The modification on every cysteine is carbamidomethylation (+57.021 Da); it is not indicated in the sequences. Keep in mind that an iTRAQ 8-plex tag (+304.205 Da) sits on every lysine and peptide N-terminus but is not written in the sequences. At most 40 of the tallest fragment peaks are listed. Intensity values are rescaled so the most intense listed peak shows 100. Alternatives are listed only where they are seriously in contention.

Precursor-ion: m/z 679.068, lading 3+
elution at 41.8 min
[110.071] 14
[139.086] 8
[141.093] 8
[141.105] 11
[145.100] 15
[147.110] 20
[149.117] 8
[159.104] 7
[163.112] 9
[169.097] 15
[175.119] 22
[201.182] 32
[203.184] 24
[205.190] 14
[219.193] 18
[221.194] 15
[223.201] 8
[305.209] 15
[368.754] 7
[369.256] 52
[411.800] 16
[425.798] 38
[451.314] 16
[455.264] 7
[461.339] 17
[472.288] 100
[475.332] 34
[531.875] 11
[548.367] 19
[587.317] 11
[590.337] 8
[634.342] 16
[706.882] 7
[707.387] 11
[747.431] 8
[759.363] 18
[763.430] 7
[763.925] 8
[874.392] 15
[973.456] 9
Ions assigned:
y1: 175.119
y4: 472.288
y5: 587.317
y7: 759.363
y8: 874.392
y9: 973.456
b1^2: 369.256
b2^2: 425.798
b3^2: 475.332
b4^2: 531.875
y4-NH3: 455.264
Candidate sequences:
- KLVIVN[Deamidated]GDDPLSR (prob. 0.99)
Modifications: deamidation on N6; Elemental formula: C76[13C]14H155N23[15N]2O27; Explained intensity: 45%; Bonds covered: 9 of 12; Neutral mass: 2034.182 Da; Residues the ladder does not order: G7-D8, P10-S12

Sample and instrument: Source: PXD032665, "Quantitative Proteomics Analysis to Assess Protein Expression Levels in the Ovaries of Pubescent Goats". Source organism: Capra hircus. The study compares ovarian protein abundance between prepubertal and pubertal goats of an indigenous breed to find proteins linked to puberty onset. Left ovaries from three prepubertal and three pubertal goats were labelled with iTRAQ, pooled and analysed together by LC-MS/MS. Experimental condition: strain: Anhui white goat; material: ovary; itraq mix: prepubertal and pubertal ovaries. Protease for the digest: trypsin. The spectra were recorded on Q Exactive HF.